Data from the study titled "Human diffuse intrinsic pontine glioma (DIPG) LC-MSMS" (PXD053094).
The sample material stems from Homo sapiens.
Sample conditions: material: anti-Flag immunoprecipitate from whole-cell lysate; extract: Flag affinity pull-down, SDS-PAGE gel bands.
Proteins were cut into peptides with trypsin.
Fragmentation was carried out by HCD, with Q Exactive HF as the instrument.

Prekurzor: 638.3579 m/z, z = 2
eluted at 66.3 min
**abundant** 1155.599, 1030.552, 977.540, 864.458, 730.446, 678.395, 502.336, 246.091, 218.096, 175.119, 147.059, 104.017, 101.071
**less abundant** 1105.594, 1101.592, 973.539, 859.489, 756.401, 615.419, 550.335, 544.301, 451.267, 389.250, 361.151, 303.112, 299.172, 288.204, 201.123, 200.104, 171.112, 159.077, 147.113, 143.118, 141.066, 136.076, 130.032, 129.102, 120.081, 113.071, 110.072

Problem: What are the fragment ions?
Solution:
- 175.12: y1
- 288.20: y2
- 451.27: y3
- 550.34: y4
- 678.40: y5
- 864.46: y6
- 977.54: y7
- 1105.59: y8
- 171.11: b2
- 299.17: b3
- 1101.59: b9
- 544.30: y8-H2O²⁺
- 143.12: a2
- 101.07: imm. Q
- 136.08: imm. Y

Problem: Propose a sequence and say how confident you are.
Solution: VAQLE[Carbamidomethyl]QVYIR
Conf.: high, 90%

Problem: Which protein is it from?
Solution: Small nuclear ribonucleoprotein Sm D3 (SNRPD3, P62318), residues 55 to 64.